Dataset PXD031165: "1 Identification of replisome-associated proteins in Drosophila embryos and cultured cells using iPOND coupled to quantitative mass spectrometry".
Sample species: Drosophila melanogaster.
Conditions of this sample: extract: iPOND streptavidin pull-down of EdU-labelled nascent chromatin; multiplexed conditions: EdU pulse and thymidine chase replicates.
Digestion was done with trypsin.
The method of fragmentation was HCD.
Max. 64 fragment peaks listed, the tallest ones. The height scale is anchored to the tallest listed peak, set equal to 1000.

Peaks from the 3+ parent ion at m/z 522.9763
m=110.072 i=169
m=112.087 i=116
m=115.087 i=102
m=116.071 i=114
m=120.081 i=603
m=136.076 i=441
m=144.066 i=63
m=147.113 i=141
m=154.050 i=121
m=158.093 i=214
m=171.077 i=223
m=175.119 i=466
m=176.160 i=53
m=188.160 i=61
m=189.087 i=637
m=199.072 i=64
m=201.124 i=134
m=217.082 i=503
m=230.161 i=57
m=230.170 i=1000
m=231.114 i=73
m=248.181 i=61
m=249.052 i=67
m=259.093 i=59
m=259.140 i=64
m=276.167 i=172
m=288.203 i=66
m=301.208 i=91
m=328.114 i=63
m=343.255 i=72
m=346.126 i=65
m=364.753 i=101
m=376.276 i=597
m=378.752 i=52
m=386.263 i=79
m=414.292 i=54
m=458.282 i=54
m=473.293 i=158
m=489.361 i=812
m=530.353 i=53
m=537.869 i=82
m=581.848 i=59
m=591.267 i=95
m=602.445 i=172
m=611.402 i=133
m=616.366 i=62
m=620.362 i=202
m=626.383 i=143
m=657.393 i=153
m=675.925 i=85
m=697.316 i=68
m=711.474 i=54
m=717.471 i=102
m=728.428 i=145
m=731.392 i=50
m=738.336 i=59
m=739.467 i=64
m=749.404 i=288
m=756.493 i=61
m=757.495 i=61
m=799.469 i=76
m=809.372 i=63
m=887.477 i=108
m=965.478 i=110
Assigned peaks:
ion	m/z
y1	376.276
y2	489.361
y3	602.445
y4	717.471
y5^2	537.869
y6^2	611.402
y7^2	675.925
b2	217.082
b3	346.126
b6	965.478
b2-H2O	199.072
b3-H2O	328.114
a2	189.087
int. FK(tmt)D	620.362
int. EFK(tmt)D	749.404
Imm-F	120.081
intact tag	230.170
Best hit: SEEFK(tmt)DIIK(tmt)
Posterior probability: 0.99
Modified residues: a TMT 6/10/11-plex tag on K5 and a TMT 6/10/11-plex tag on K9
Monoisotopic mass: 1565.9071 Da
Explained intensity: 52%
Bonds covered: 7 of 8
Protein: fumarate hydratase (Fum1, Q8SXM1)
Position in protein: 207-215
Organism: Drosophila melanogaster
Residues the ladder does not order: S1-E2